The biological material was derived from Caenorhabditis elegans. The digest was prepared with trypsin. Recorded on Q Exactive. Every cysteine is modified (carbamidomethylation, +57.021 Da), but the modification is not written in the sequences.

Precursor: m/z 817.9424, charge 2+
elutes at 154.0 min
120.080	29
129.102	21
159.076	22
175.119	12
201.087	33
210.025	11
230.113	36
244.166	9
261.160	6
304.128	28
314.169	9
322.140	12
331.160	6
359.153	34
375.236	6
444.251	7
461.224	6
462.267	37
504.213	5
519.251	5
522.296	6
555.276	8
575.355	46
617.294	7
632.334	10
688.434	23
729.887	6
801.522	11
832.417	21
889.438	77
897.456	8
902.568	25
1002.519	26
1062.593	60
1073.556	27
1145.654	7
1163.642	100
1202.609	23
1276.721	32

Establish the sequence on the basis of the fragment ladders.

The precursor at m/z 817.9424, charge 2+, has a neutral mass of 1633.870 Da.

Stepping through the y ions from the C-terminus, beginning from water plus a proton (19.018):
y1 175.119: +156.101 = R
y3 375.236: +200.117 = a mass that would fit L/I + S, or T + V
y4 462.267: +87.031 = S
y5 575.355: +113.088 = L/I
y6 688.434: +113.079 = L/I
y7 801.522: +113.088 = L/I
y8 902.568: +101.046 = T
y9 1062.593: +160.025 = C(+57.02)
y10 1163.642: +101.049 = T
y11 1276.721: +113.079 = L/I
Delta mass, final y ion to intact peptide (MH+): 358.16 = an unread stretch

The b ions, taken from the N-terminus, build up from a proton (1.007):
b2 159.076: +158.069 = a mass that would fit A + S, or G + T
b3 230.113: +71.037 = A
b4 359.153: +129.040 = E

Combined: [gap 158.069]AELTCTLLLS[gap 200.117]R. These steps give only the mass of each gap. L stands for leucine or isoleucine, which have the same mass.

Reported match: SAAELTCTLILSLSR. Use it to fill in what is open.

SA accounts for the 158.069 gap (calc. 158.069).
LS accounts for the 200.117 gap (calc. 200.116).
The whole peptide comes to 1633.871 Da, against 1633.870 measured.

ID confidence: 99%
Assigned peaks:
m/z 175.119: y1 +R
m/z 375.236: y3 +LS
m/z 462.267: y4 +S
m/z 575.355: y5 +L
m/z 688.434: y6 +I
m/z 801.522: y7 +L
m/z 902.568: y8 +T
m/z 1062.593: y9 +C
m/z 1163.642: y10 +T
m/z 1276.721: y11 +L
m/z 159.076: b2 +SA
m/z 230.113: b3 +A
m/z 359.153: b4 +E
m/z 444.251: y4-H2O
m/z 1145.654: y10-H2O
m/z 555.276: b6-H2O
m/z 331.160: a4
m/z 201.087: internal-AE
m/z 314.169: internal-AEL
m/z 504.213: internal-ELTC